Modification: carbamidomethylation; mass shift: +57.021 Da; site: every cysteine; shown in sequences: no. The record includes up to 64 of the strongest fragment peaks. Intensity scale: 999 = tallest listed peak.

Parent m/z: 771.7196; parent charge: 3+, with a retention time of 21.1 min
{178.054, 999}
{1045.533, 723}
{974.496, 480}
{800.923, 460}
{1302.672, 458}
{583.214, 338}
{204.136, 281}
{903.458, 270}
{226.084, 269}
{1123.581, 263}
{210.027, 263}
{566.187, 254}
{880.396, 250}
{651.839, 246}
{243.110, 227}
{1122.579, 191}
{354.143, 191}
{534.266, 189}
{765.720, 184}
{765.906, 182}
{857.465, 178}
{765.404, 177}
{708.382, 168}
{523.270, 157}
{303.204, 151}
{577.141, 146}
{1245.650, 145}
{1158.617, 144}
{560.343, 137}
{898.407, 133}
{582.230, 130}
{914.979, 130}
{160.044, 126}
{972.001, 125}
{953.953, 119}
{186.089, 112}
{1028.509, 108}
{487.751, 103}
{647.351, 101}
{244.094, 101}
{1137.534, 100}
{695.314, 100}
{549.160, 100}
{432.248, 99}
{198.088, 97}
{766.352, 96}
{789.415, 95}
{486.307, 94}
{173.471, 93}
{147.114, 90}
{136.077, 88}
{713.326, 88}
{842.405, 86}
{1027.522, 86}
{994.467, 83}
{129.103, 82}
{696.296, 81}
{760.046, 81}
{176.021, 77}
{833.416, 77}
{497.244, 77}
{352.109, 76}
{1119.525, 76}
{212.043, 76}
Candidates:
- QNQNDIANIGSIAANNDKEVGK - 0.99
Modifications: none; Chemical formula: C94H157N31O37; Monoisotopic mass: 2312.1357 Da; Matched intensity: 67%; Cleavages seen: 19 of 21; Order taken from the database: Q1-N2, N16-D17
Peak assignments:
- 129.103: y_1-H2O
- 147.114: y_1
- 186.089: internal AN
- 204.136: y_2
- 226.084: b_2-NH3
- 243.110: b_2
- 303.204: y_3
- 354.143: b_3-NH3
- 432.248: y_4
- 487.751: y_9++
- 523.270: y_10++
- 560.343: y_5
- 582.230: b_5-H2O
- 583.214: b_5-NH3
- 651.839: y_13++
- 695.314: b_6-H2O
- 696.296: b_6-NH3
- 708.382: y_14++
- 713.326: b_6
- 765.404: y_15++
- 765.720: p-H2O+++
- 765.906: y_15++ isotope
- 766.352: b_7-H2O
- 789.415: y_7
- 800.923: y_16++
- 857.465: y_17++
- 880.396: b_8-H2O
- 898.407: b_8
- 903.458: y_8
- 914.979: y_18++
- 972.001: y_19++
- 974.496: y_9
- 994.467: b_9-NH3
- 1027.522: y_10-H2O
- 1028.509: y_10-NH3
- 1045.533: y_10
- 1137.534: b_11-H2O
- 1158.617: y_11
- 1245.650: y_12
- 1302.672: y_13

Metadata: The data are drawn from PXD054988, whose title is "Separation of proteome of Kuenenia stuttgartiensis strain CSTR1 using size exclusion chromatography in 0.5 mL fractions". The sample was taken from Candidatus Kuenenia stuttgartensis. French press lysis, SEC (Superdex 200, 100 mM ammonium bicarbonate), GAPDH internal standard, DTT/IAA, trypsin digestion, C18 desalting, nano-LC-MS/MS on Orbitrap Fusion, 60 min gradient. The sample: run type: fraction series; strain: CSTR1; material: cell extract; extract: size exclusion fraction F17 (0.5 mL); fraction: F17. The proteins underwent trypsin digestion. Instrument used: Orbitrap Fusion. Fragmentation used: HCD.